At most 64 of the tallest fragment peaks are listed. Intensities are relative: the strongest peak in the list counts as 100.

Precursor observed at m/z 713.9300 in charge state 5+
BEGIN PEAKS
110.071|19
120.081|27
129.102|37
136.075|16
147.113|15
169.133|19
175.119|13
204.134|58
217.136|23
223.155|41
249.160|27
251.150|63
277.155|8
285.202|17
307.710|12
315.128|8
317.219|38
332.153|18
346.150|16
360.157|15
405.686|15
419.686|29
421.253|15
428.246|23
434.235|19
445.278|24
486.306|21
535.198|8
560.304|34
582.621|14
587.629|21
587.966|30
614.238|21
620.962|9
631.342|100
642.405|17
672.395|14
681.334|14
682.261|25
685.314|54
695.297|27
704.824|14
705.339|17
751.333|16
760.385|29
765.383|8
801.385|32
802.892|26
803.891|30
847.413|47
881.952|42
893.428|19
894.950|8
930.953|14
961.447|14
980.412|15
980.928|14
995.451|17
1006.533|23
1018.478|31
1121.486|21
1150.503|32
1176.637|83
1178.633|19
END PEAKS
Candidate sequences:
- DMWSVGC[Carbamidomethyl]IFAEM[Oxidation]FRRKPLFC[Carbamidomethyl]GNSEADQLGK | tentative, 55%
- DM[Oxidation]WSVGC[Carbamidomethyl]IFAEMFRRKPLFC[Carbamidomethyl]GNSEADQLGK | speculative, 35%
From protein: Cyclin-dependent kinase 4 (CDK4, P11802)
Organism: Homo sapiens
Observed mass: 3564.614 Da
Marked peaks (best match):
mz,ion
631.34,y6
204.13,y2
847.41,y8
317.22,y3
129.10,y1-H2O
560.30,y5
1018.48,y10
760.39,y7
120.08,Imm-F
445.28,y4
428.25,y4-NH3
486.31,int KPLF
147.11,y1
315.13,int ADQ

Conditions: The sample was taken from Homo sapiens. MS2 fragmentation method: HCD.